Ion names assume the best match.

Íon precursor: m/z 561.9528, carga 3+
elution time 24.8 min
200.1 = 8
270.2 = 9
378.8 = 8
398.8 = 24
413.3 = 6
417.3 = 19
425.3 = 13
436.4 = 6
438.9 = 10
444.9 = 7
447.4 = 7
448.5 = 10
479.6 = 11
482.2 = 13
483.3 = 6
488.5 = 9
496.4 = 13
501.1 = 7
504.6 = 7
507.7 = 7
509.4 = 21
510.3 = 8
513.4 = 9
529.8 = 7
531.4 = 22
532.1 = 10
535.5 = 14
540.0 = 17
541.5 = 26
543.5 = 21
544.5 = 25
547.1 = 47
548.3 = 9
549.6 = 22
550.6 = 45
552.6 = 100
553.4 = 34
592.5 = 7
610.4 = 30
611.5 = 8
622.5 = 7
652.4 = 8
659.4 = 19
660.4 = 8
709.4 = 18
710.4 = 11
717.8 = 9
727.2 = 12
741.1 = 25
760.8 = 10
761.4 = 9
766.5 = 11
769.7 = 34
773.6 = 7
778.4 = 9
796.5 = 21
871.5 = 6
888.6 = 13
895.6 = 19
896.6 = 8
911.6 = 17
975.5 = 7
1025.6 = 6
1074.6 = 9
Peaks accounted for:
270.2: b2
398.8: y6^2
417.3: b3
425.3: y3
444.9: b7^2
447.4: y7-H2O^2
488.5: b8^2
531.4: b4
592.5: y4-H2O
610.4: y4
611.5: y4 M+1
659.4: b5
660.4: b5 M+1
709.4: y5
710.4: y5 M+1
769.7: b12^2
773.6: b6
796.5: y6
871.5: b7-NH3
888.6: b7
911.6: y7
975.5: b8
1025.6: y8
1074.6: b9
ID: RLFNQNDSVK(cam)YDK, tentative, 40%; alternatively RLFNQNDSVKYD(cam)K, speculative, 25%; alternatively RLFNQNDSVKYDK(cam), speculative, 5%
Too few site-determining ions to place the modification firmly.
Precursor neutral mass: 1682.837 Da

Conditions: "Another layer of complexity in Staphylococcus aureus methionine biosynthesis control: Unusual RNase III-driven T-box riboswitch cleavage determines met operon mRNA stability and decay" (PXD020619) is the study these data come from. Sampled organism(s): Staphylococcus aureus subsp. aureus str. Newman. Conditions of this sample: strain: Newman; material: cells; medium: chemically defined medium without methionine; treatment: methionine addition after methionine deprivation; dose: 10 mM methionine; time: 60 min after methionine addition; method: Orbitrap Elite, label-free. Cleavage enzyme: trypsin. The technique used to fragment the peptides was CID. Fragment tolerance: 0.5 m/z.